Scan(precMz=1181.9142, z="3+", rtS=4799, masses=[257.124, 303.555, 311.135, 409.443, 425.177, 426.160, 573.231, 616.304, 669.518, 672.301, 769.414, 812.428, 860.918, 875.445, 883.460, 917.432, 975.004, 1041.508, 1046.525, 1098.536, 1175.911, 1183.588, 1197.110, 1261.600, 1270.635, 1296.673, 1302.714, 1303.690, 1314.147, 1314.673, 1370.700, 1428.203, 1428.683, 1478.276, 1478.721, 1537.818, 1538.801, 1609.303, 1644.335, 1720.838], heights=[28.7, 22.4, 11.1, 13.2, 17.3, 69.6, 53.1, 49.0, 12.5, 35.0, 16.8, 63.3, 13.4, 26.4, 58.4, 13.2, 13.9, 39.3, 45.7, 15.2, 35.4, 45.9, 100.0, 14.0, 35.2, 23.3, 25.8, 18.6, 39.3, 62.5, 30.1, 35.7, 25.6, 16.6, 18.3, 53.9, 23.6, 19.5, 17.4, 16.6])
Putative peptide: QQADFVDLSFPTISSTGPN[+0.9840]GAIIHYAPVPETNR
Confidence: 90%
Modifications: deamidation on N19; Calculated mass: 3542.7318 Da; Mass error: -3.1 ppm; Matched intensity: 75%; Bond coverage: 15 of 32; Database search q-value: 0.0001; From protein: Xaa-Pro aminopeptidase 1 (XPNPEP1, Q1JPJ2); Residues: 372-404; Protein's organism: Bos taurus; Measured neutral mass: 3542.721 Da; Residues the ladder does not order: A3-V6, P11-I13, S14-G17, P18-N19, G20-I22, P27-V28, P29-R33
Fragment annotation: 257.124 b2; 311.135 b3-NH3; 425.177 b4-H2O; 426.160 b4-NH3; 573.231 b5-NH3; 616.304 y5; 672.301 b6-NH3; 769.414 y14++; 812.428 y7; 875.445 y16++; 883.460 y8; 917.432 b8; 1041.508 y20++; 1046.525 y9; 1175.911 p-H2O+++; 1183.588 y10; 1197.110 y23++; 1270.635 y24++; 1296.673 y11; 1314.147 y25++; 1370.700 y26++; 1428.203 y27++; 1537.818 y14; 1644.335 y31++; 1720.838 b16-NH3

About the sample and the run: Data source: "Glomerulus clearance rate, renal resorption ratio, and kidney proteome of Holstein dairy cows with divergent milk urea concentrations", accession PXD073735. The origin of the sample is Bos taurus. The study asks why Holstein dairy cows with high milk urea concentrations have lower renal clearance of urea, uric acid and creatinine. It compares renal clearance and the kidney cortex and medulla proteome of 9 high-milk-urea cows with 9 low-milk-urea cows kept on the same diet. Conditions of this sample: strain: German Holstein; material: kidney cortex and medulla; medium: total mixed ration, 15% crude protein. The digest was prepared with trypsin. The instrument was Q Exactive HF.